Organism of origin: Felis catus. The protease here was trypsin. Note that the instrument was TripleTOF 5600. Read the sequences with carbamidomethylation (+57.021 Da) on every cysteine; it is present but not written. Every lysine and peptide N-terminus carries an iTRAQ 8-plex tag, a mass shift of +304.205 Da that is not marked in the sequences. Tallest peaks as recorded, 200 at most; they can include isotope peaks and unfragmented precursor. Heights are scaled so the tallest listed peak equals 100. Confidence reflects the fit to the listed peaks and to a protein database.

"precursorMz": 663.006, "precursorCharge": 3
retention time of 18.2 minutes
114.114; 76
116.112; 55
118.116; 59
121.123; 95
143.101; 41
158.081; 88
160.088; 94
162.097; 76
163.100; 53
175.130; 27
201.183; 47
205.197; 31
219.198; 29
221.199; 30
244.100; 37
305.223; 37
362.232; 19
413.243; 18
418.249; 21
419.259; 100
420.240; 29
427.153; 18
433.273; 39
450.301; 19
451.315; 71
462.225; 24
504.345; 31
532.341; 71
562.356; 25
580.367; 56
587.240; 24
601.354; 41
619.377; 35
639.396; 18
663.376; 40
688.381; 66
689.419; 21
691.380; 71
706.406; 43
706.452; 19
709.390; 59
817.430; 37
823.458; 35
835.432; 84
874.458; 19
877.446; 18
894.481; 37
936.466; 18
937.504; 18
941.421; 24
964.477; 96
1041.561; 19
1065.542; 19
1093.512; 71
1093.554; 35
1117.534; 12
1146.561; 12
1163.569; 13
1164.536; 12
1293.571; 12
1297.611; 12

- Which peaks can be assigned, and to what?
  reporter ion at 114.114; reporter ion at 116.112; reporter ion at 118.116; b1 at 419.259; y1 at 451.315; a2 at 504.345; b2 at 532.341; y2-H2O at 562.356; y2 at 580.367; b3-H2O at 601.354; b3 at 619.377; b4-H2O at 688.381; y3-H2O at 691.380; b4 at 706.406; y3 at 709.390; b5-H2O at 817.430; y4 at 823.458; b5 at 835.432; y5-NH3 at 877.446; y5 at 894.481; b6 at 964.477; a7 at 1065.542; b7 at 1093.512; b8-H2O at 1146.561

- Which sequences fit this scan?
  1. NLSSEEEANEEK (confidence 99%)

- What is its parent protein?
  Steroid receptor RNA activator 1 (SRA1, A0ABI8A3X4), residues 200 to 211.

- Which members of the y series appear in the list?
  y1, y2, y3, y4 and y5.

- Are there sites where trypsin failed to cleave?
  No, none.

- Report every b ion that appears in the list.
  b1, b2, b3, b4, b5, b6 and b7.